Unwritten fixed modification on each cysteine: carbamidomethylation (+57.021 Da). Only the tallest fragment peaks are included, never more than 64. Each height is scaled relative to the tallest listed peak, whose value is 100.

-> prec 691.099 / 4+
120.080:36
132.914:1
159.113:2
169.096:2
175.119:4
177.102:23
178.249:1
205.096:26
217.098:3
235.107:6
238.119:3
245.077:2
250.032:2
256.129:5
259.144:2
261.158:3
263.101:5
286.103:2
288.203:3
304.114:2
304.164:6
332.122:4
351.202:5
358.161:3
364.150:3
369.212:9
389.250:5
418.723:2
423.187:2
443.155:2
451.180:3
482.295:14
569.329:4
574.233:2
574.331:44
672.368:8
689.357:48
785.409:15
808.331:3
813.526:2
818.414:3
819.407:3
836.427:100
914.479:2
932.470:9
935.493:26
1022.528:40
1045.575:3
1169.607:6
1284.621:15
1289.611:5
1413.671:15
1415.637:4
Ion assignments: y1 (175.119), y2 (288.203), y3 (389.250), y5 (574.331), y6 (689.357), y7 (836.427), y8 (935.493), y9 (1022.528), y10 (1169.607), y11 (1284.621), y12 (1413.671), b2 (205.096), b3 (304.164), b7 (672.368), y7-H2O (818.414), y7-NH3 (819.407), a2 (177.102), PA internal (169.096), FS-H2O internal (217.098), FS internal (235.107), PAS-H2O internal (238.119), ED internal (245.077), PAS internal (256.129), FI internal (261.158), DF internal (263.101), STD-H2O internal (286.103), STD internal (304.114), IED internal (358.161), TDF internal (364.150), PASL internal (369.212), STDF internal (451.180), PASLI internal (482.295), PASLIS internal (569.329), imm. F (120.080)
Likeliest peptide: GFVPASLISTDFIEDFSVFDGQTIR - 0.99
Modifications: none; Molecular formula: C127H189N29O40; Monoisotopic mass: 2760.3647 Da; Backbone bonds with an ion: 14 of 24; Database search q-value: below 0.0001; Protein: Small ribosomal subunit protein bS1 (rpsA, Q99U14); Protein positions: 131-155; Organism: Staphylococcus aureus; Neutral mass: 2760.367 Da

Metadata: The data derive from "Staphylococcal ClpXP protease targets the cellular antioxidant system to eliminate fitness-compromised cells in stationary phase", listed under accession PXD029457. Organism of origin: Staphylococcus aureus. enzyme=trypsin. Instrument | Orbitrap Fusion Lumos.